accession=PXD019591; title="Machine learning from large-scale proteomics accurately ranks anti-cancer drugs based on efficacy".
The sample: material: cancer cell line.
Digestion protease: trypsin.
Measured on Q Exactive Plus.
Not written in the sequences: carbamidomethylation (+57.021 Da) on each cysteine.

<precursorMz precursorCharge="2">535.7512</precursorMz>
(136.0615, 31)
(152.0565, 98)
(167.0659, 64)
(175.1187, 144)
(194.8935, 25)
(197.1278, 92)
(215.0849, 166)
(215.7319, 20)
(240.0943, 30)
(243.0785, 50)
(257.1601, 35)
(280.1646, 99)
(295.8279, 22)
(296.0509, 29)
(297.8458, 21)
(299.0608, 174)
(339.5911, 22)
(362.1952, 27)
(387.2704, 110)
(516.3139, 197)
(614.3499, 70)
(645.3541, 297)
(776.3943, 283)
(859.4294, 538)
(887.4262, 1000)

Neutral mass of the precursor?
The expression (m/z − 1.00728) × 2 evaluates to 1069.488 Da.

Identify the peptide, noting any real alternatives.
IT[+79.9663]MEELVR (prob. 0.99)

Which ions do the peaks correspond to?
175.1187 (y1 +R), 387.2704 (y3 +LV), 516.3139 (y4 +E), 645.3541 (y5 +E), 776.3943 (y6 +M), 257.1601 (y2-NH3), 859.4294 (y7-H3PO4), 197.1278 (b2-H3PO4)

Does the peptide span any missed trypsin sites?
Missed cleavages: none.

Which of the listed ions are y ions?
y1, y3, y4, y5 and y6.